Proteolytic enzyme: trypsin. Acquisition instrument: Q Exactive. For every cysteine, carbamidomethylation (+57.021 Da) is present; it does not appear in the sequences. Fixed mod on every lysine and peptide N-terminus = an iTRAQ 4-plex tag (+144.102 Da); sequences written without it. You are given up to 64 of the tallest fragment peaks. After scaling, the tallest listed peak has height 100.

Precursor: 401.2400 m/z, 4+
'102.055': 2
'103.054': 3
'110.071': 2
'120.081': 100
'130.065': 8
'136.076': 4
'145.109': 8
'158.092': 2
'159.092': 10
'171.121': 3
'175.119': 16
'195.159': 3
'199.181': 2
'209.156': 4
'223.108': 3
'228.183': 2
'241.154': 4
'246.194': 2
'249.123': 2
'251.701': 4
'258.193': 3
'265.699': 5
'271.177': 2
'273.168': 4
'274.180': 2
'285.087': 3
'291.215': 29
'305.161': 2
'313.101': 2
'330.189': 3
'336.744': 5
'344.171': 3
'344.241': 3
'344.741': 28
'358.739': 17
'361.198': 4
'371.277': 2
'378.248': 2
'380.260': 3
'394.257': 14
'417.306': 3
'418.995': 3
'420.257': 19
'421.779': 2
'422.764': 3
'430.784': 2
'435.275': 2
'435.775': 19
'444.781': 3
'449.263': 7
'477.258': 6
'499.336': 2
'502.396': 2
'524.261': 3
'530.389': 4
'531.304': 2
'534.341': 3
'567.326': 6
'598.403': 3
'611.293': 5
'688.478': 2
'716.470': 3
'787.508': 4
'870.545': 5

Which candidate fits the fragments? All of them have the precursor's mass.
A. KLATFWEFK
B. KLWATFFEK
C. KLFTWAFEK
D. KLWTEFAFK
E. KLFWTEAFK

Answer: B, KLWATFFEK.

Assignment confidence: very high
Assigned peaks: 291.215 = y1 | 420.257 = y2 | 567.326 = y3 | 417.306 = b1 | 209.156 = b1++ | 530.389 = b2 | 265.699 = b2++ | 716.470 = b3 | 358.739 = b3++ | 787.508 = b4 | 394.257 = b4++ | 444.781 = b5++ | 870.545 = b5-H2O | 435.775 = b5-H2O++ | 502.396 = a2 | 688.478 = a3 | 249.123 = int. TF | 102.055 = immonium E | 120.081 = immonium F | 159.092 = immonium W | 145.109 = whole tag